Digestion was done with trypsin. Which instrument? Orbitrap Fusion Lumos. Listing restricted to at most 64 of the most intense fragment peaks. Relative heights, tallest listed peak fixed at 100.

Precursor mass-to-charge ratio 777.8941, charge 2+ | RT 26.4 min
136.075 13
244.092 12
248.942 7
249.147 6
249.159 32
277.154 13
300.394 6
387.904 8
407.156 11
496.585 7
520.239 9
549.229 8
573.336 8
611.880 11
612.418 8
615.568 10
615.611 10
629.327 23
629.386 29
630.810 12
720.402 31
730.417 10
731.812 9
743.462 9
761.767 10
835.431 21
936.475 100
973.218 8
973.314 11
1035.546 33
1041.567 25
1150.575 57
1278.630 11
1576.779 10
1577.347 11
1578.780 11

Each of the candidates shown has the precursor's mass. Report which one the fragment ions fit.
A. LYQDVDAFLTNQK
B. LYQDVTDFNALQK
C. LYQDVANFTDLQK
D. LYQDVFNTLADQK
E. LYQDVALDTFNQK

Answer: B
The matched b and y ions number 6 for A, 9 for B, 6 for C, 6 for D and 6 for E.

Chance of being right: 99%
Assigned peaks:
immonium Y 136.075
internal QD 244.092
a2 249.159
b2 277.154
internal YQD 407.156
b4 520.239
y5 573.336
y11-H2O++ 630.810
y6 720.402
y7 835.431
y8 936.475
y9 1035.546
y10 1150.575
y11 1278.630